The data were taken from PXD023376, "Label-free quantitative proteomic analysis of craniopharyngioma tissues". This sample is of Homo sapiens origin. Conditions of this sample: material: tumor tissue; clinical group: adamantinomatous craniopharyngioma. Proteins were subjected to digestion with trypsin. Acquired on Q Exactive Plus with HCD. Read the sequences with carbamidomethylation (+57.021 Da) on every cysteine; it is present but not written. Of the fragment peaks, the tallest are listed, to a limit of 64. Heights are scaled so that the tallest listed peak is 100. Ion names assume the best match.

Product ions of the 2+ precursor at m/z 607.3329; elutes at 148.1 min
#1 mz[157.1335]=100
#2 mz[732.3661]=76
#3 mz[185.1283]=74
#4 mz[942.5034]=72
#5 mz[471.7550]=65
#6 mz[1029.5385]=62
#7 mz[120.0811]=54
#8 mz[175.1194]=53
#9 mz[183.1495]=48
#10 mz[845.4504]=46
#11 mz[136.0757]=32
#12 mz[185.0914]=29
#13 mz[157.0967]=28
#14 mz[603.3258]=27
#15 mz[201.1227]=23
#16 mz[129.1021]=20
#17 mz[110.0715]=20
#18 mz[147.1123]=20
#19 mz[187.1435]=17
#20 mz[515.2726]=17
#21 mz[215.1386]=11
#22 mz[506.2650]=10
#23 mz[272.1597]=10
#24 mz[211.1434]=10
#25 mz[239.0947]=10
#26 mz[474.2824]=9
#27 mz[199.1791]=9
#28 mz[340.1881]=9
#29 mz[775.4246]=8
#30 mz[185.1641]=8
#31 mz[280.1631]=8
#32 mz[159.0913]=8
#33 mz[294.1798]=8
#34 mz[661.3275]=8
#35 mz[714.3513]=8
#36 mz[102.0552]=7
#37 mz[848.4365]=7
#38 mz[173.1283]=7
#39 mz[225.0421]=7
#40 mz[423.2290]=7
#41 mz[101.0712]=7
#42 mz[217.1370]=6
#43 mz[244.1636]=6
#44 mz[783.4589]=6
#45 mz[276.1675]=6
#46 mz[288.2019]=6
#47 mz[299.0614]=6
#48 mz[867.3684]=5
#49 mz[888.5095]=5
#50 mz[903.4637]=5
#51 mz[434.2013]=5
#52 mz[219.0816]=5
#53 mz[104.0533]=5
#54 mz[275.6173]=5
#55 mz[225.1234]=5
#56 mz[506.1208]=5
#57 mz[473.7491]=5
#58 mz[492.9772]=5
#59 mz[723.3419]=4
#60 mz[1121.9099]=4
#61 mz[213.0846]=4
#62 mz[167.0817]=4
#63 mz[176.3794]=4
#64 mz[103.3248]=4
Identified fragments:
- 175.1194: y1
- 288.2019: y2
- 474.2824: y3
- 603.3258: y4
- 732.3661: y5
- 845.4504: y6
- 423.2290: y6(2+)
- 942.5034: y7
- 471.7550: y7(2+)
- 1029.5385: y8
- 515.2726: y8(2+)
- 185.1283: b2
- 272.1597: b3
- 714.3513: y5-H2O
- 506.2650: y8-H2O(2+)
- 157.1335: a2
- 244.1636: a3
- 157.0967: int. SP-CO
- 167.0817: int. SP-H2O
- 173.1283: int. LS-CO
- 183.1495: int. PL-CO
- 185.0914: int. SP
- 201.1227: int. LS
- 211.1434: int. PL
- 340.1881: int. PLE
- 102.0552: imm(E)
- 159.0913: imm(W)
Possible identities:
- ALSPLEEWLR	almost certain
Formula: C56H88N14O16
Calculated mass: 1212.6503 Da
Error: +0.8 ppm
Bonds covered: 8 of 9
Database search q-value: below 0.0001
Protein match: Valine--tRNA ligase (VARS1, P26640)
Residues: 138-147
Species: Homo sapiens